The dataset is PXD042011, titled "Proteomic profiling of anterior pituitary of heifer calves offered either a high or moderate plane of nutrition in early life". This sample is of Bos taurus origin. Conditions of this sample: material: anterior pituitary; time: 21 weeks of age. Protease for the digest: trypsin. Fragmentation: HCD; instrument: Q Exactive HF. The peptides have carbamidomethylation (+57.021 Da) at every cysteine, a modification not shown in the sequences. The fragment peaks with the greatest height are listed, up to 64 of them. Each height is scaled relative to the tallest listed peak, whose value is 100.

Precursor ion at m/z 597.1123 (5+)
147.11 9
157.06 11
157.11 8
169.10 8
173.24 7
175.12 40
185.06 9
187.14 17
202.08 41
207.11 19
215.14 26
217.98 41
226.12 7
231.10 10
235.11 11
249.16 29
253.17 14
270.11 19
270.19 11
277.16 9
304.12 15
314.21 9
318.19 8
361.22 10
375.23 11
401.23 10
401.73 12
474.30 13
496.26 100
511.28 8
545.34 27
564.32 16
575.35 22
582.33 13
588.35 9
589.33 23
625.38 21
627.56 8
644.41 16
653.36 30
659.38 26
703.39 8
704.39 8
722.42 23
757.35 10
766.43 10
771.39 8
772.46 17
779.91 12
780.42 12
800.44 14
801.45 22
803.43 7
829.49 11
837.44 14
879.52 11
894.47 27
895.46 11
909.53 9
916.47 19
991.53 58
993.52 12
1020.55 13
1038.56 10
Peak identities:
- 175.12: y1 +R
- 588.35: y5
- 659.38: y6 +A
- 772.46: y7 +L
- 909.53: y8 +H
- 779.91: y15^2
- 270.19: b2 +LR
- 582.33: b5 +PQS
- 653.36: b6 +A
- 157.11: y1-18
- 253.17: b2-17
- 564.32: b5-18
- 318.19: b6-18^2
- 625.38: a6
- 780.42: y15^2 iso1
Candidates, best first: {"LRPQSAQSSFPHSPGPSPDVHLATLAQR": 0.90}
Formula: C130H205N41O40; Mass error: -0.5 ppm; Matched intensity: 22%; Cleavages seen: 9 of 27; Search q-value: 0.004; From protein: Lipid droplet-regulating VLDL assembly factor AUP1 (AUP1, Q3ZC65); Location: 276-303; Protein's organism: Bos taurus; Order not fixed by the main ion series: L1-R2, P3-S5, Q7-S13, P14-V20, T24-Q27
Further peaks fit a co-eluting peptide: SNPGDFTLSVR (2+), giving b2 202.08, y3 361.22, y4 474.30, y5 575.35, y7 837.44, y8 894.47